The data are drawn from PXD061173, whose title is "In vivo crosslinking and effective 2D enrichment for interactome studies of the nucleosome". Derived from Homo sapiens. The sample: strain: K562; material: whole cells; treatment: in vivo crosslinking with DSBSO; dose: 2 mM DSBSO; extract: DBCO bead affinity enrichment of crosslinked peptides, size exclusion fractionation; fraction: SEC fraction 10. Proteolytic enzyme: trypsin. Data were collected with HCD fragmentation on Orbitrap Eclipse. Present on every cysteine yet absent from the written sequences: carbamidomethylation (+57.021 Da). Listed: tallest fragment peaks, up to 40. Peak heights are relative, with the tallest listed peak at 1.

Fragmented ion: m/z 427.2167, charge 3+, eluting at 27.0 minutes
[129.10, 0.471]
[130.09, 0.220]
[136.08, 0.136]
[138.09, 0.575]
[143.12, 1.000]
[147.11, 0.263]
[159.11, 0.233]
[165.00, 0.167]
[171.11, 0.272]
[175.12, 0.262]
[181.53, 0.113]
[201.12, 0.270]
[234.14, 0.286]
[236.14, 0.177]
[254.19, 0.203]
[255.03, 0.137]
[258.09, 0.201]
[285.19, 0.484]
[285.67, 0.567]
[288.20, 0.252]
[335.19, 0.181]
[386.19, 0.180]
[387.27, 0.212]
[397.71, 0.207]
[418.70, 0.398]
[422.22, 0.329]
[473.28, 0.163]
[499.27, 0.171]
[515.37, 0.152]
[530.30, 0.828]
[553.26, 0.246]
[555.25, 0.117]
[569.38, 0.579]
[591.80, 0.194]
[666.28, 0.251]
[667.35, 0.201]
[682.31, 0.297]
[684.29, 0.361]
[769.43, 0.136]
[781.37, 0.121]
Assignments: [(147.11, "y1 +K"), (234.14, "y2 +S"), (335.19, "y3 +T"), (422.22, "y4 +S"), (553.26, "y5 +M"), (682.31, "y6 +E"), (781.37, "y7 +V"), (591.80, "y10²⁺ +CKI"), (258.09, "b2 +PC"), (386.19, "b3 +K"), (499.27, "b4 +I"), (129.10, "y1-H2O"), (130.09, "y1-NH3")]
Candidates:
#1 PCKIVEMSTSK, 0.99
Monoisotopic mass: 1278.6312 Da
Backbone bonds with an ion: 10 of 10
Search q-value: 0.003